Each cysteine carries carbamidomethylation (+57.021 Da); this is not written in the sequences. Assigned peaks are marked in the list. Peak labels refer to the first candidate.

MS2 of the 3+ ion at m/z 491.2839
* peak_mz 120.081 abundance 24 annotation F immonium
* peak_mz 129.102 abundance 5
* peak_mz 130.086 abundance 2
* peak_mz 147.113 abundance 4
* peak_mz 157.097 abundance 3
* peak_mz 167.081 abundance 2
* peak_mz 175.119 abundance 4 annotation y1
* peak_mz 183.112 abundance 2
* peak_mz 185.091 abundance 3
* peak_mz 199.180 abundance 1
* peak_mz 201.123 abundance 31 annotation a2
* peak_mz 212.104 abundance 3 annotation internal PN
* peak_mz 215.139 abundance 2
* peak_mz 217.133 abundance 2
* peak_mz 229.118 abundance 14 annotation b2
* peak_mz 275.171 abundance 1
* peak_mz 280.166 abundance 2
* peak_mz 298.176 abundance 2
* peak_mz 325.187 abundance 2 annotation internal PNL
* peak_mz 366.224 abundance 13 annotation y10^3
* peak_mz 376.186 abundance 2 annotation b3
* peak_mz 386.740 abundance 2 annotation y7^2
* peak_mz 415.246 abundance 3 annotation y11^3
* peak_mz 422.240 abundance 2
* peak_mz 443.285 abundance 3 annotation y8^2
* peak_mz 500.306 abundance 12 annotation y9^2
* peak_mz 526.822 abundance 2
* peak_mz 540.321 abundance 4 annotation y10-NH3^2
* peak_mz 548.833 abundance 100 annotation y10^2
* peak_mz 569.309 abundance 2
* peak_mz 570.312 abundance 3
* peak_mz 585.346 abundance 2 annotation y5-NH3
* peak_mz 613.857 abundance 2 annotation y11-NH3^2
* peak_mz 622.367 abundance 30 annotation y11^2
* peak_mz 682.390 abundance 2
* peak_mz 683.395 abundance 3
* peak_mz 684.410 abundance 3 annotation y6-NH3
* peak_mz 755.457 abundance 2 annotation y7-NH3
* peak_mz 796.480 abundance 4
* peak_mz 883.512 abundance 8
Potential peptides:
- DLFPNLAVIRGTR: confident
PTMs: none
Precursor mass error: -0.6 ppm
Matched intensity: 82%
Residues whose order the peaks leave open: D1-L2, A7-T12

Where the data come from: The sample: run type: standard. Fragmentation method: HCD. No biological sample was used; the peptides were synthesised.